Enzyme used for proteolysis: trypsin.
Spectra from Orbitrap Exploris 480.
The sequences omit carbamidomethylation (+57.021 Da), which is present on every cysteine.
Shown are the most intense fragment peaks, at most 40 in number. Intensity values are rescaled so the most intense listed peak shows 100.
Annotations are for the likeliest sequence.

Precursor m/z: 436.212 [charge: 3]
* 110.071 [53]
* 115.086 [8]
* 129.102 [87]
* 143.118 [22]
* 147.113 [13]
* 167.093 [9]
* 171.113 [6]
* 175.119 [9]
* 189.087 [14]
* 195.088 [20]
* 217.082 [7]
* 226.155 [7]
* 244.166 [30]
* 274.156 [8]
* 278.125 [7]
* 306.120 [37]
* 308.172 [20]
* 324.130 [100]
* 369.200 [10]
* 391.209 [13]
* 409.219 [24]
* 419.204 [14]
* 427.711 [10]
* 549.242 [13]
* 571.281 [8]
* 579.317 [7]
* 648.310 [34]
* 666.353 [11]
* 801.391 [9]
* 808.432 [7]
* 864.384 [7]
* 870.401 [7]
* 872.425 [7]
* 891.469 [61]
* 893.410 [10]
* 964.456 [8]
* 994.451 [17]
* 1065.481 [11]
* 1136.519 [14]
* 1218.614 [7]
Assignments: 110.071 [immonium H]; 143.118 [a2]; 171.113 [b2]; 175.119 [y1]; 369.200 [y3]; 994.451 [y10]; 1065.481 [y11]; 1136.519 [y12]
Ranking:
1. GIAAGAASHSDHGR (strong, 90%)
Modified residues: none | Formula: C52H83N21O19 | Calculated mass: 1305.6174 Da | Bond coverage: 5 of 13 | Observed mass: 1305.614 Da | Stretches of unproven order: G1-I2, G5-D11, H12-G13